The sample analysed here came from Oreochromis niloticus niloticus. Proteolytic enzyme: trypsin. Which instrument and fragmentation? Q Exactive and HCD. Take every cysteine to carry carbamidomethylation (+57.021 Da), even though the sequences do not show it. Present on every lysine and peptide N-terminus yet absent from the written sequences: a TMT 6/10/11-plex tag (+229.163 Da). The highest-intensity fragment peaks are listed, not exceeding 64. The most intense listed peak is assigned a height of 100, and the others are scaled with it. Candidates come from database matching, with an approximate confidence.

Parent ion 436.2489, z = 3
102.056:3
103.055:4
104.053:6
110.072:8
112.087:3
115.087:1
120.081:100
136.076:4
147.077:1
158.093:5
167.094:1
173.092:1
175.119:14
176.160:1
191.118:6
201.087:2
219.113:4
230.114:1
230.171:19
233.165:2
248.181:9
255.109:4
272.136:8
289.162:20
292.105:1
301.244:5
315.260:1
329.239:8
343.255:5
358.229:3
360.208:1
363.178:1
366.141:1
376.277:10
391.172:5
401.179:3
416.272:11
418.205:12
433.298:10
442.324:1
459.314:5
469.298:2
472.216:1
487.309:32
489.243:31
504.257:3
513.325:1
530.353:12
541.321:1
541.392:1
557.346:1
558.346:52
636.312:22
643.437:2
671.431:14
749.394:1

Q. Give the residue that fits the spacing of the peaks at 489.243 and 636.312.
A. The residue matching the gap of 147.069 is phenylalanine (F), residue mass 147.068.

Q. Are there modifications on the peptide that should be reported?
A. No, none.

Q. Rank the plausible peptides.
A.
1. VSAALFAENR	99%

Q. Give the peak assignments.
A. 175.119 (y1) | 289.162 (y2) | 418.205 (y3) | 489.243 (y4) | 636.312 (y5) | 749.394 (y6) | 329.239 (b1) | 416.272 (b2) | 487.309 (b3) | 558.346 (b4) | 671.431 (b5) | 158.093 (y1-NH3) | 272.136 (y2-NH3) | 401.179 (y3-NH3) | 472.216 (y4-NH3) | 469.298 (b3-H2O) | 301.244 (a1) | 459.314 (a3) | 530.353 (a4) | 643.437 (a5) | 173.092 (int. AE-CO) | 191.118 (int. FA-CO) | 201.087 (int. AE) | 219.113 (int. FA) | 230.114 (int. SAA) | 102.056 (imm E) | 112.087 (imm R-NH3) | 120.081 (imm F) | 230.171 (tag ion)

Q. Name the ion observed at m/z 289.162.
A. The peak at m/z 289.162 is assigned to y2, which represents the last 2 residues (NR), charge 1+.